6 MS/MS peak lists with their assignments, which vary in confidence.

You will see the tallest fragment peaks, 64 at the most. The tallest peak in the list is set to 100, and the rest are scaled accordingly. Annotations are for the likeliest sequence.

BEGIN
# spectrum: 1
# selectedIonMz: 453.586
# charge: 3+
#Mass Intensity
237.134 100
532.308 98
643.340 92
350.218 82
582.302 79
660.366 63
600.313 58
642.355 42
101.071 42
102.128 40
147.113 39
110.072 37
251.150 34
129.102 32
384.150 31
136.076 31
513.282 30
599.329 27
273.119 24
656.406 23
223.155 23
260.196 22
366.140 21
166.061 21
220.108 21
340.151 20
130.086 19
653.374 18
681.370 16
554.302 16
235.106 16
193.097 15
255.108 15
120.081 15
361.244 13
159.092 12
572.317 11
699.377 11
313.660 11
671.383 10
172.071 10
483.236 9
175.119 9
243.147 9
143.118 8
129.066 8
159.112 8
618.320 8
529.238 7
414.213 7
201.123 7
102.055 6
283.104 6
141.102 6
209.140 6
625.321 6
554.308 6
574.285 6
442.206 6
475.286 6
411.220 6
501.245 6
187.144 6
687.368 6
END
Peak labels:
* 101.071 = Q immonium
* 110.072 = H immonium
* 129.102 = y1-H2O
* 130.086 = y1-NH3
* 136.076 = Y immonium
* 147.113 = y1
* 172.071 = internal GN
* 209.140 = a2
* 223.155 = internal HL-CO
* 237.134 = b2
* 251.150 = internal HL
* 255.108 = internal GNT-H2O
* 260.196 = y2
* 273.119 = internal GNT
* 350.218 = b3
* 361.244 = y3
* 414.213 = internal HLY
* 475.286 = y4
* 501.245 = internal HLYS
* 513.282 = b4
* 532.308 = y5
* 572.317 = a5
* 582.302 = b5-H2O
* 600.313 = b5
* 642.355 = y6-H2O
* 643.340 = y6-NH3
* 660.366 = y6
* 671.383 = a6
* 681.370 = b6-H2O
* 699.377 = b6
Shortlist: {"VHLYSVQGNTLK": "99%"}

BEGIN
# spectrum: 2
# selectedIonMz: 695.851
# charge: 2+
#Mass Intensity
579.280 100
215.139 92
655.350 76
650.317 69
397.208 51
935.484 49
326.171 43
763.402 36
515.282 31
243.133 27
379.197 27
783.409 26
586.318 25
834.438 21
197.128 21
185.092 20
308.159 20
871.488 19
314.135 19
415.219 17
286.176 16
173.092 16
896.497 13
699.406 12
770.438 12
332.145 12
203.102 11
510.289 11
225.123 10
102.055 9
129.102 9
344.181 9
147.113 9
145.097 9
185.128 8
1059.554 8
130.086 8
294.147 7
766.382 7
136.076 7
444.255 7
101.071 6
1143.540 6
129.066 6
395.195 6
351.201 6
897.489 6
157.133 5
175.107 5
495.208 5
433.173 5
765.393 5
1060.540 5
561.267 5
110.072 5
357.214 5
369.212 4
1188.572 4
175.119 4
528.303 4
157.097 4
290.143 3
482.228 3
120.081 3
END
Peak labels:
* 101.071 = Q immonium
* 102.055 = E immonium
* 136.076 = Y immonium
* 175.107 = a2
* 175.119 = y1
* 185.092 = b2-H2O
* 203.102 = b2
* 314.135 = b3-H2O
* 332.145 = b3
* 444.255 = y4
* 495.208 = b4
* 655.350 = y6
* 765.393 = y7-H2O
* 766.382 = y7-NH3
* 783.409 = y7
* 896.497 = y8
* 1059.554 = y9
Shortlist: {"TTEYLQPNPATR": "99%"}

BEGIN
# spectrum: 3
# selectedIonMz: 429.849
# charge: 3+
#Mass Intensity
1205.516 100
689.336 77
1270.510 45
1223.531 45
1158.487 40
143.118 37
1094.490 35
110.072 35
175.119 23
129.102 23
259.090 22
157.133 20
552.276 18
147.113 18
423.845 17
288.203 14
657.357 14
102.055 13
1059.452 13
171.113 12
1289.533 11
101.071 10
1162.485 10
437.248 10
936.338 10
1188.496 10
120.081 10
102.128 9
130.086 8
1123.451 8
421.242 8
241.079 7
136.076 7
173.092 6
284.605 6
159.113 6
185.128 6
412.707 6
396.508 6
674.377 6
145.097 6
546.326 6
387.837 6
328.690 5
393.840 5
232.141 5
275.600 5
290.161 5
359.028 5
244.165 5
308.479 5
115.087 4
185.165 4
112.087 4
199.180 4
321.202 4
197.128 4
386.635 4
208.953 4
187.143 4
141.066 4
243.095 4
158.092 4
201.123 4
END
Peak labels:
* 112.087 = R-NH3 immonium
* 136.076 = Y immonium
* 157.133 = a2
* 158.092 = y1-NH3
* 175.119 = y1
* 185.128 = b2
* 288.203 = y2
* 423.845 = precursor-H2O³⁺
Shortlist: {"ALGC(cam)YDC(cam)C(cam)IR": "60%"}

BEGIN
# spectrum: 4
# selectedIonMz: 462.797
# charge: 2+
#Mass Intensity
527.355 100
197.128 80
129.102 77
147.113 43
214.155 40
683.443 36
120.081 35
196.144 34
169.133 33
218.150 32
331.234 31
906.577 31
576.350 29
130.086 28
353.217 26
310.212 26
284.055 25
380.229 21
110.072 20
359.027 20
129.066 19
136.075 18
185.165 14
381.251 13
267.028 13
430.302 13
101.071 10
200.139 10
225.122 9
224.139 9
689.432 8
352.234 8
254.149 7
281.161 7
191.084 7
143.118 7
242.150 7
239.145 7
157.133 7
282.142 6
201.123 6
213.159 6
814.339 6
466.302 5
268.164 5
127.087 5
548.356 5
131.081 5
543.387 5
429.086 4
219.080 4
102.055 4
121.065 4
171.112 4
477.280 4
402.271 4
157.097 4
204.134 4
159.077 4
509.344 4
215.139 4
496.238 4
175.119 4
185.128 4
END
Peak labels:
* 101.071 = a1
* 129.102 = y1-H2O
* 130.086 = y1-NH3
* 143.118 = internal IG-CO
* 147.113 = y1
* 157.097 = internal GV
* 157.133 = internal IA-CO
* 169.133 = internal VP-CO
* 171.112 = internal IG
* 185.128 = internal IA
* 185.165 = internal VI-CO
* 197.128 = internal VP
* 200.139 = y2-H2O
* 201.123 = y2-NH3
* 213.159 = internal VI
* 214.155 = a2
* 218.150 = y2
* 224.139 = b2-H2O
* 225.122 = b2-NH3
* 242.150 = b2
* 254.149 = internal GVP
* 281.161 = b3-H2O
* 282.142 = b3-NH3
* 310.212 = internal PVI
* 331.234 = y3
* 353.217 = internal GVPV
* 380.229 = b4-H2O
* 381.251 = internal PVIA
* 430.302 = y4
* 477.280 = b5-H2O
* 527.355 = y5
* 576.350 = b6-H2O
* 683.443 = y7
* 689.432 = b7-H2O
Shortlist: {"QIGVPVIAK": "99%"}

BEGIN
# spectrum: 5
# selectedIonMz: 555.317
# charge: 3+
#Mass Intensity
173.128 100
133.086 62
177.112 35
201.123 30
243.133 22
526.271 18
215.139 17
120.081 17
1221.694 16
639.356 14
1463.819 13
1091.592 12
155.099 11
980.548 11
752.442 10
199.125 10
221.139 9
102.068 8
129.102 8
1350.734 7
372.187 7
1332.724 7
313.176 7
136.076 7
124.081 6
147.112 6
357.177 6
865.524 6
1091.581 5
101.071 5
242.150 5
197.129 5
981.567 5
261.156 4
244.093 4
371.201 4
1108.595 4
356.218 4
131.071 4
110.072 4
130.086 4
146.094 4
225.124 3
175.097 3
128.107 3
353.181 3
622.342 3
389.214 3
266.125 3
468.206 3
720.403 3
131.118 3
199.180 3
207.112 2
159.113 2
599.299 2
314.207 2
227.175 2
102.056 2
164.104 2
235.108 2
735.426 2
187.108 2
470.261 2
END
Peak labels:
* 101.071 = Q immonium
* 102.056 = E immonium
* 110.072 = H immonium
* 129.102 = y1-H2O
* 130.086 = y1-NH3
* 147.112 = y1
* 173.128 = a2
* 199.180 = internal LL-CO
* 201.123 = b2
* 215.139 = internal LE-CO
* 225.124 = internal LE-H2O
* 227.175 = internal LL
* 242.150 = internal LQ
* 243.133 = internal LE
* 244.093 = internal QD
* 261.156 = y2
* 266.125 = internal HQ
* 314.207 = b3
* 356.218 = internal LLE
* 357.177 = internal LQD
* 371.201 = y3-H2O
* 372.187 = y3-NH3
* 389.214 = y3
* 470.261 = internal LQDL
* 526.271 = y4
* 639.356 = y5
* 752.442 = y6
* 865.524 = y7
* 980.548 = y8
* 1091.581 = y9-NH3
* 1221.694 = y10
* 1332.724 = y11-H2O
* 1350.734 = y11
* 1463.819 = y12
Shortlist: {"SLLELQDLLLHQNK": "99%"}

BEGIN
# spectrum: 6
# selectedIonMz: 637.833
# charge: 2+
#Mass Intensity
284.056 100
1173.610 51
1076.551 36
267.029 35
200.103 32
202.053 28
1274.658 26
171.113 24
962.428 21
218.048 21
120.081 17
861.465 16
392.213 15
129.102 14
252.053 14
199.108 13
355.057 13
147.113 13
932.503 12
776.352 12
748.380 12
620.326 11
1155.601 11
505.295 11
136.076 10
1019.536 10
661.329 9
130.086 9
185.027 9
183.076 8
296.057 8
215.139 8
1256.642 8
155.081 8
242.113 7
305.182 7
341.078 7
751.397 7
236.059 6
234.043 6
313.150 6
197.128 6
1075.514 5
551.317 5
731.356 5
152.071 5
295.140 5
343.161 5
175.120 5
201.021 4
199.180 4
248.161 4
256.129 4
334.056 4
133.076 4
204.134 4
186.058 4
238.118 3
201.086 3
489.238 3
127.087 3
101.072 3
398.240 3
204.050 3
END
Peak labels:
* 101.072 = Q immonium
* 129.102 = y1-H2O
* 130.086 = y1-NH3
* 147.113 = y1
* 171.113 = a2
* 199.108 = b2
* 238.118 = b3-H2O
* 242.113 = internal PGS
* 248.161 = y2
* 256.129 = b3
* 305.182 = y3
* 313.150 = internal PGSA
* 343.161 = b4
* 392.213 = y4
* 505.295 = y5
* 620.326 = y6
* 731.356 = y7-NH3
* 748.380 = y7
* 861.465 = y8
* 932.503 = y9
* 1019.536 = y10
* 1076.551 = y11
* 1155.601 = y12-H2O
* 1173.610 = y12
* 1274.658 = precursor
Shortlist: {"TPGSALQDISGTK": "99%"}

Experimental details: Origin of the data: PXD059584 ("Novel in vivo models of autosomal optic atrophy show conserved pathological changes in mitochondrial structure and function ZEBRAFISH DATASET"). The specimen is from Danio rerio. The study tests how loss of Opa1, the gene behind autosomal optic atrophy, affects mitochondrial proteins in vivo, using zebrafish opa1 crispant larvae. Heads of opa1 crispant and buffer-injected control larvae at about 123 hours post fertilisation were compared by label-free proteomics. enzyme=trypsin. Source instrument: Q Exactive. Multiply charged fragments may be listed at their singly charged m/z, since the data were charge-deconvoluted.